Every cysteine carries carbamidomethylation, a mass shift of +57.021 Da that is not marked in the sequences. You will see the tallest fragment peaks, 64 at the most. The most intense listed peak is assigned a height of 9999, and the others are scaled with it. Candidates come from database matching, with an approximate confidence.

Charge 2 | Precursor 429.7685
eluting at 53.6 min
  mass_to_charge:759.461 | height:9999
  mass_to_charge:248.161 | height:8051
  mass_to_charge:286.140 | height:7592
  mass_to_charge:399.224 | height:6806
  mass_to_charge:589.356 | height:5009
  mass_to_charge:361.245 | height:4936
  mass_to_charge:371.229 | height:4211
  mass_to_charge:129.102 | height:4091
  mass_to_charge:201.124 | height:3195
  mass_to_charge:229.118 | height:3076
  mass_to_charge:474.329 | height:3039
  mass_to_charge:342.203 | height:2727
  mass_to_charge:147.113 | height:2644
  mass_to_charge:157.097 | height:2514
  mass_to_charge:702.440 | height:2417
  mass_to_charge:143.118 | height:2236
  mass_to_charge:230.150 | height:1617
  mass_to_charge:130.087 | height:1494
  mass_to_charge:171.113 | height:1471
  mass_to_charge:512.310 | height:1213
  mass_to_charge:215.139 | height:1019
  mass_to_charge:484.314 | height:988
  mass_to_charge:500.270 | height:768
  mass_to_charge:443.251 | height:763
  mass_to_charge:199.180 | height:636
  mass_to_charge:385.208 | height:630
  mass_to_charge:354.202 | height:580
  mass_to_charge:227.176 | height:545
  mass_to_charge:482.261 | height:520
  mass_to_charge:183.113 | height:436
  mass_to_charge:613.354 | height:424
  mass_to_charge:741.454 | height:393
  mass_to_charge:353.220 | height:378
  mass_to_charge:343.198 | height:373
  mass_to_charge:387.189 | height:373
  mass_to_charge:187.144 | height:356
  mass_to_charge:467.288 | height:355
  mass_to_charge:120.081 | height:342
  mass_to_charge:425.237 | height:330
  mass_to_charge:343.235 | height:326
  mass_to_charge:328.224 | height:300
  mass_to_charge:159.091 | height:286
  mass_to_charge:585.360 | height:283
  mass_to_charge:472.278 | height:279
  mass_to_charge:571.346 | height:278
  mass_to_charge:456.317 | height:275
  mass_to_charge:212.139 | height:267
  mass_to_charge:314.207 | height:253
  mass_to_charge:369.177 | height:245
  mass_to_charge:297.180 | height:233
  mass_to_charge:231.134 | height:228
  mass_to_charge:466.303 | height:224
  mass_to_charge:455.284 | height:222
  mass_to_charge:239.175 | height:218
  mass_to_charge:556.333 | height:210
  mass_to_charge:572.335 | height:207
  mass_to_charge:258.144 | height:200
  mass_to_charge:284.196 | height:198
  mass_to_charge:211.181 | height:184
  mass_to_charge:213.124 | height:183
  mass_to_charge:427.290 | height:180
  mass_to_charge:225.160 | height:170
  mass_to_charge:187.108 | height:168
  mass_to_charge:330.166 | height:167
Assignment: VGIDIITK (confidence 0.99)
Modifications: none; Formula: C39H71N9O12; Calculated mass: 857.5222 Da; Intensity explained: 88%; Bonds covered: 7 of 7; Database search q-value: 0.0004; Measured neutral mass: 857.522 Da; Order taken from the database: none
Annotation: y1 at 147.113; y2 at 248.161; y3 at 361.245; y4 at 474.329; y5 at 589.356; y6 at 702.440; y7 at 759.461; b2 at 157.097; b4 at 385.208; y1-NH3 at 130.087; y2-H2O at 230.150; y2-NH3 at 231.134; y3-H2O at 343.235; y4-H2O at 456.317; y5-H2O at 571.346; y5-NH3 at 572.335; y7-H2O at 741.454; y7-H2O²⁺ at 371.229; a2 at 129.102; int(GI-CO) at 143.118; int(GI) at 171.113; int(IT-CO) at 187.144; int(II-CO) at 199.180; int(ID-CO) at 201.124; int(IT) at 215.139; int(II) at 227.176; int(ID) at 229.118; int(GID) at 286.140; int(IIT) at 328.224; int(IDI) at 342.203; int(GIDI) at 399.224; int(DIIT) at 443.251; int(IDII) at 455.284

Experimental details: The sample: organism: Clostridium kluyveri-dominated enrichment culture; material: cell pellet; medium: mineral medium. Enzyme used for proteolysis: trypsin. The mass spectrometer used was Q Exactive, with HCD as the fragmentation method.